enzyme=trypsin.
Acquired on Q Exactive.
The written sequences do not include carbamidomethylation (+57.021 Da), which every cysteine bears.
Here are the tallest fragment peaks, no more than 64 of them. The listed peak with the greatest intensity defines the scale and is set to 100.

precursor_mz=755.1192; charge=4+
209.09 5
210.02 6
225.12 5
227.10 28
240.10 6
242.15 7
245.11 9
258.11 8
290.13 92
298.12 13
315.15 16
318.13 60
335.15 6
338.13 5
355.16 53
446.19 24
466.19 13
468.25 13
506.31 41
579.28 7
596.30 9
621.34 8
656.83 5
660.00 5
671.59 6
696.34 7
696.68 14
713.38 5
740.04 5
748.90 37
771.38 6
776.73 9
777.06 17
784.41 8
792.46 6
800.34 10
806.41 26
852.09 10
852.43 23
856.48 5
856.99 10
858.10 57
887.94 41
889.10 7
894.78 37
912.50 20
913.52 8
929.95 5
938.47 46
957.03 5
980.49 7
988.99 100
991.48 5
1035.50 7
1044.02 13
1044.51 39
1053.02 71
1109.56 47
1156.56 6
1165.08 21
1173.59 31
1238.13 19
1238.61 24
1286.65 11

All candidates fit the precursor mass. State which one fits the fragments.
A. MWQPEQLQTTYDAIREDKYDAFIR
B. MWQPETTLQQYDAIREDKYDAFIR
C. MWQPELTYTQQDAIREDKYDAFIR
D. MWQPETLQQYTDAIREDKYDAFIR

The answer is MWQPEQLQTTYDAIREDKYDAFIR, option A. Ion matches (b and y): 21 for A, 16 for B, 15 for C and 16 for D.

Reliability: 99%
Peak assignments: 209.09 (internal-PE-H2O), 227.10 (internal-PE), 240.10 (internal-EQ-H2O), 242.15 (internal-QL), 258.11 (internal-EQ), 290.13 (a2+), 315.15 (internal-WQ), 318.13 (b2+), 355.16 (internal-QPE), 446.19 (b3+), 468.25 (internal-PEQL), 506.31 (y4+), 596.30 (internal-PEQLQ), 621.34 (y5+), 656.83 (y10++), 713.38 (y11++), 740.04 (y18+++), 748.90 (y12++), 784.41 (y6+), 800.34 (b6+), 806.41 (y13++), 858.10 (y21+++), 887.94 (y14++), 912.50 (y7+), 929.95 (y15-NH3++), 938.47 (y15++), 988.99 (y16++), 1044.02 (y17-H2O++), 1044.51 (y17-NH3++), 1053.02 (y17++), 1109.56 (y18++), 1156.56 (y9+), 1165.08 (y19-NH3++), 1173.59 (y19++), 1286.65 (y21++)